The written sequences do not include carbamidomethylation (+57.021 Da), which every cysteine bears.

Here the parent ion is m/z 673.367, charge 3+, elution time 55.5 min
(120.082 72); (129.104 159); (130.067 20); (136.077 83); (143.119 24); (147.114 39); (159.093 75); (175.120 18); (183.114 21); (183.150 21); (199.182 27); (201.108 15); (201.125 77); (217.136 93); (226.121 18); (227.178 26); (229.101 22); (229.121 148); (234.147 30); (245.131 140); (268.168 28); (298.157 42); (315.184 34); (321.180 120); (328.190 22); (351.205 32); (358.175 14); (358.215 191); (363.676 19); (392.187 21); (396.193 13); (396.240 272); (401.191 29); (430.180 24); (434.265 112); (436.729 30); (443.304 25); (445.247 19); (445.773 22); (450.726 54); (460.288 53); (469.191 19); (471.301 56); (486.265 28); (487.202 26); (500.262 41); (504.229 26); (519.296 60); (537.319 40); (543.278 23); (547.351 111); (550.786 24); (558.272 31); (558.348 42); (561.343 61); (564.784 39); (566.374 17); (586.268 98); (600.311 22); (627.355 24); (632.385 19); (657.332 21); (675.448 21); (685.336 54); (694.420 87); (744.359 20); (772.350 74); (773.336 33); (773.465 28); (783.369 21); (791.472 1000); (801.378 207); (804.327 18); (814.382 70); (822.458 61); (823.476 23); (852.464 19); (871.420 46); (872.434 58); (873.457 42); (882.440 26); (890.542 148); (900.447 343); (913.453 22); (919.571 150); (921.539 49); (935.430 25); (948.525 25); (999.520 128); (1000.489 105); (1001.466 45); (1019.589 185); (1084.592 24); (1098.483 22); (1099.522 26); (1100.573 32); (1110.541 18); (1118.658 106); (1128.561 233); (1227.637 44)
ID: KWPMGGSGVVEVPFLLSSK, 99%
PTMs: none
Elemental formula: C94H148N22O25S
Matched intensity: 71%
Cleavages seen: 14 of 18
Protein match: Astacin-like metalloendopeptidase (ASTL, Q6HA08)
Protein positions: 93-111
Taxon: Homo sapiens
Matched peaks:
F immonium	120.082
y1-H2O	129.104
y1	147.114
W immonium	159.093
int LS-H2O	183.114
int LL-CO	199.182
int PM-CO	201.108
int LS	201.125
int PF-CO	217.136
int LL	227.178
int PM	229.101
int VE	229.121
y2	234.147
int PF	245.131
b2-NH3	298.157
b2	315.184
y3	321.180
int VVE	328.190
int PFL	358.215
b7-H2O²⁺	363.676
b8-H2O²⁺	392.187
y7²⁺	396.240
b8²⁺	401.191
int PMGGS	430.180
y4	434.265
y8²⁺	445.773
b9²⁺	450.726
int PFLL	471.301
int PMGGSG	487.202
b10²⁺	500.262
b4	543.278
y5	547.351
b11²⁺	564.784
y6	694.420
b7	744.359
y7-H2O	773.465
b8-H2O	783.369
y7	791.472
b8	801.378
y17²⁺	852.464
b9-H2O	882.440
y8	890.542
b9	900.447
b10	999.520
y9	1019.589
b11-H2O	1110.541
y10	1118.658
b11	1128.561
b12	1227.637

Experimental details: The sample comes from Homo sapiens. Acquired with HCD fragmentation.